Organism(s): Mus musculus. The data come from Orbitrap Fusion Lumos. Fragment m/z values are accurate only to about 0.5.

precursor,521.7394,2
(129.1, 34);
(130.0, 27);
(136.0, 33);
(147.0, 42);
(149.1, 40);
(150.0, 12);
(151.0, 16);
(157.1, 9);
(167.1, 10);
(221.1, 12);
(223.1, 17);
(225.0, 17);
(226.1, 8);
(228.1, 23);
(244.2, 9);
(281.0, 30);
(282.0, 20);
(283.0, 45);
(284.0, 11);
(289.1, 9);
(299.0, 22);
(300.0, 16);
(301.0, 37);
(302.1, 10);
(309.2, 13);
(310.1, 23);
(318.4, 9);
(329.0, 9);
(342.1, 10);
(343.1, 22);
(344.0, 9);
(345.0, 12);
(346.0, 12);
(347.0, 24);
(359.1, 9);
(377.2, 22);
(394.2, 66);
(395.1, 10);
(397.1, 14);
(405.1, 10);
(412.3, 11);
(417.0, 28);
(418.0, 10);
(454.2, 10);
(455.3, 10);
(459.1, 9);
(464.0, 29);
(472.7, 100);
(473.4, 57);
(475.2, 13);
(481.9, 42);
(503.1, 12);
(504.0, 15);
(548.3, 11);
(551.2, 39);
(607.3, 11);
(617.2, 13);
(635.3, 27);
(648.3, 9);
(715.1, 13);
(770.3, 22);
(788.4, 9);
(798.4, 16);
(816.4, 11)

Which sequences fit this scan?
RAPS(ph)PGSYK (near certain, 99%)

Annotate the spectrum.
| m/z | ion |
|---|---|
| 129.1 | a_1 |
| 136.0 | imm. Y |
| 147.0 | y_1 |
| 228.1 | b_2 |
| 310.1 | y_2 |
| 394.2 | b_4-98 |
| 395.1 | b_4-98 M+1 |
| 397.1 | y_3 |
| 454.2 | y_4 |
| 472.7 | precursor-98^2 |
| 548.3 | b_6-98 |
| 551.2 | y_5 |
| 635.3 | b_7-98 |
| 788.4 | y_8-98 |

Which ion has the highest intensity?
Assignment for m/z 472.7: precursor-98^2, i.e. the whole peptide after loss of phosphoric acid.